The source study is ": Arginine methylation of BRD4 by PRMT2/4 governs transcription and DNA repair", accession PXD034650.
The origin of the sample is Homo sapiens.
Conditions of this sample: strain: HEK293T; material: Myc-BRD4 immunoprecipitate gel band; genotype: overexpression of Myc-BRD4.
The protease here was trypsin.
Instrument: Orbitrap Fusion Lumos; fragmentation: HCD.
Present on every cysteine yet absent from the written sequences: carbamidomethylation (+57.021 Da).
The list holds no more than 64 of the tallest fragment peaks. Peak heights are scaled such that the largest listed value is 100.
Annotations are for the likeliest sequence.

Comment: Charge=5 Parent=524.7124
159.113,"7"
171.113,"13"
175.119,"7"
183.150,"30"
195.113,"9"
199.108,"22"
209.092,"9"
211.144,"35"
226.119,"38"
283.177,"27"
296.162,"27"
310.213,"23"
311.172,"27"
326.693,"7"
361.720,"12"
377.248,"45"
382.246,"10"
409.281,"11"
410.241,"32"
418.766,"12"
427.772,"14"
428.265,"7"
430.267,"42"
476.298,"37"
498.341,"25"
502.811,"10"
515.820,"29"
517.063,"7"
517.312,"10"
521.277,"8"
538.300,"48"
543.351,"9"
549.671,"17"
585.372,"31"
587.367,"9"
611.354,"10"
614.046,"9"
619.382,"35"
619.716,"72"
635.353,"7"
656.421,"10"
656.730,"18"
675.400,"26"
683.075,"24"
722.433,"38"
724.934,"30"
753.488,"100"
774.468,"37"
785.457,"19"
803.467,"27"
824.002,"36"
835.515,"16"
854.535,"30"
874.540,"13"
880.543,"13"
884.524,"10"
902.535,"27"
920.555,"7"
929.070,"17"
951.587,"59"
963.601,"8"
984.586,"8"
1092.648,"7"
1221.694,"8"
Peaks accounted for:
175.12 → y1+ +R
498.34 → y4+ +PII
585.37 → y5+ +S
722.43 → y6+ +H
361.72 → y6++
835.52 → y7+ +I
1092.65 → y9+ +EK
1221.69 → y10+ +E
611.35 → y10++
675.40 → y11++ +K
724.93 → y12++ +V
774.47 → y13++ +V
824.00 → y14++ +V
549.67 → y14+++
880.54 → y15++ +L
587.37 → y15+++
929.07 → y16++ +P
619.72 → y16+++
311.17 → b4+
410.24 → b5+ +V
538.30 → b6+ +Q
635.35 → b7+ +P
920.56 → y16-NH3++
984.59 → y17-NH3++
521.28 → b6-NH3+
283.18 → a4+
382.25 → a5+
310.21 → int(PLV)
409.28 → int(PLVV)
Rank 1: AAS[-18.0106]VVQPQPLVVVKEEKIHSPIIR, 0.80
Neutral mass: 2618.526 Da